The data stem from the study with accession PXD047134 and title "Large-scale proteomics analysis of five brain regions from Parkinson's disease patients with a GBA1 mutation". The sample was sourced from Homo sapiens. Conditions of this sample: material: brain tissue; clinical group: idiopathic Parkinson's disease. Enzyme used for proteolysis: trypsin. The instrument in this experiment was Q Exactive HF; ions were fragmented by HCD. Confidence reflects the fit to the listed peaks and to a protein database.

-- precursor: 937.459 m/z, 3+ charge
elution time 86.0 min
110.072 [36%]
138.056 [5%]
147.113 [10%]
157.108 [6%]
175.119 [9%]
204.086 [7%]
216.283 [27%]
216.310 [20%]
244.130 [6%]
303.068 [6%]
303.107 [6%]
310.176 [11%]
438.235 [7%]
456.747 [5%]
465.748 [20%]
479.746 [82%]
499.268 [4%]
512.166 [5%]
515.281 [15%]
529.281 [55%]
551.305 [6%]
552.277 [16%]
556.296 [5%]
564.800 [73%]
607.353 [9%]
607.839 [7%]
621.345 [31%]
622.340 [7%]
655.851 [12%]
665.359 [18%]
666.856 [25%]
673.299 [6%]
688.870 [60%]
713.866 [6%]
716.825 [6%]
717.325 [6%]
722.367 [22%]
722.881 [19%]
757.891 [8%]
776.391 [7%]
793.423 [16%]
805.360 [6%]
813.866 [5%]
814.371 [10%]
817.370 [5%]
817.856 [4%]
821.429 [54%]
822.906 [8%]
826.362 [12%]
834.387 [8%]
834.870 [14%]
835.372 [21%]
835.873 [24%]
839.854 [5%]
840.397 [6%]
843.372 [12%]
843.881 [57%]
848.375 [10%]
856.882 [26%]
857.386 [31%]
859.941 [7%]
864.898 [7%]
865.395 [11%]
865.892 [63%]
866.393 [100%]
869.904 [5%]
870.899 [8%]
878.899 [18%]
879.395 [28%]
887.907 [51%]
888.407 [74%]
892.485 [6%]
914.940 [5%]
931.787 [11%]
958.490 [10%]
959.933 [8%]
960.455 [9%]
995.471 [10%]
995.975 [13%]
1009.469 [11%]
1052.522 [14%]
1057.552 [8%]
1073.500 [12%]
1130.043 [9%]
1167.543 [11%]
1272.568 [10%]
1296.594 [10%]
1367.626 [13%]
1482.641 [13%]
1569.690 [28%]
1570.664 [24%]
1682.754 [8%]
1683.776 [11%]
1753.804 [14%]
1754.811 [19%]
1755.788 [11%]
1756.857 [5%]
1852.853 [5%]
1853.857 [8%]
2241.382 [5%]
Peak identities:
147.113  y1
310.176  y2
438.235  y3
552.277  y4
665.359  y5
793.423  y6
892.485  y7
1052.522  y8
1167.543  y9
1296.594  y10
1367.626  y11
1482.641  y12
1569.690  y13
1682.754  y14
1753.804  y15
1852.853  y16
995.471  y17++
821.429  b7
958.490  b8
479.746  b8++
1057.552  b9
529.281  b9++
564.800  b10++
621.345  b11++
722.367  b13++
757.891  b14++
959.933  b17++
1009.469  b18++
1073.500  b19++
1130.043  b20++
776.391  y6-NH3
556.296  b10-NH3++
655.851  b12-H2O++
713.866  b13-NH3++
931.787  precursor-NH3+++
110.072  imm H
995.975  y17++ isotope
1754.811  y15 isotope
1853.857  y16 isotope
ID: RPTIESHHVAISDAEDC(cam)VQLNQYK
Reliability: almost certain
Alternative assignments: n/a
Modified residues: carbamidomethylation on C17 | Molecular formula: C119H188N36O41S | Theoretical neutral mass: 2809.3453 Da | Matched intensity: 41% | Bond coverage: 17 of 23 | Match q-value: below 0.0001 | From protein: Calcium/calmodulin-dependent protein kinase kinase 1 (CAMKK1, Q8N5S9) | Protein positions: 106-129 | Organism: Homo sapiens | Order taken from the database: R1-H7